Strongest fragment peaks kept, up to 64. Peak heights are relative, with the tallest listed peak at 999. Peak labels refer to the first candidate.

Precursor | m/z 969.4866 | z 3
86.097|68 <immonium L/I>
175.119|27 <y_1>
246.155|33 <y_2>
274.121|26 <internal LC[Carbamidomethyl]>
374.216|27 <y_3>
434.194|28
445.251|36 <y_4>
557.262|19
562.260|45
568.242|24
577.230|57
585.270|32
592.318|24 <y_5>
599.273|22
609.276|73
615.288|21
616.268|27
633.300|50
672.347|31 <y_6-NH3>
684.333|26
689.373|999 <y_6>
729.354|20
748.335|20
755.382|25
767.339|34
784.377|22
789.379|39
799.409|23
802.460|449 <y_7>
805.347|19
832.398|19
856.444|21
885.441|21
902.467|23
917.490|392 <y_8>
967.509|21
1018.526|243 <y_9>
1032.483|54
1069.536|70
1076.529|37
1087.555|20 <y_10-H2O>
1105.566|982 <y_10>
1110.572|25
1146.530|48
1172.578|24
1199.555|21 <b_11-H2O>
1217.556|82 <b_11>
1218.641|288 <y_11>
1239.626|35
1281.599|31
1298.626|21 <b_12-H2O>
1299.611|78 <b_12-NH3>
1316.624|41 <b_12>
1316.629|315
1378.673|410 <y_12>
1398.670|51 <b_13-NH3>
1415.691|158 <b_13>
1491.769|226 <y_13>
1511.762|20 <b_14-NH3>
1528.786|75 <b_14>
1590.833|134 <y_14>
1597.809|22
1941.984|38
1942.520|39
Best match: FNAQANELNNTVVLC[Carbamidomethyl]ISTDLPFAQAR (secure)
Modifications: carbamidomethylation on C15 | Calculated monoisotopic mass: 2905.4392 Da | Error: -0.4 ppm | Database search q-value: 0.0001 | Protein match: Thiol peroxidase (tpx, A0A379IE88) | Residues: 67-92 | Precursor neutral mass: 2905.438 Da | Order not fixed by the main ion series: F1-T11

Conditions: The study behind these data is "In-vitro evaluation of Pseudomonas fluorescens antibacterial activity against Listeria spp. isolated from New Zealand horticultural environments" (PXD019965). Organism: Pseudomonas fluorescens. Experimental condition: material: cells; medium: BHI broth; time: 24 h growth; extract: whole-cell lysate, tryptic digest. Proteins were proteolysed with trypsin. Run on TripleTOF 6600.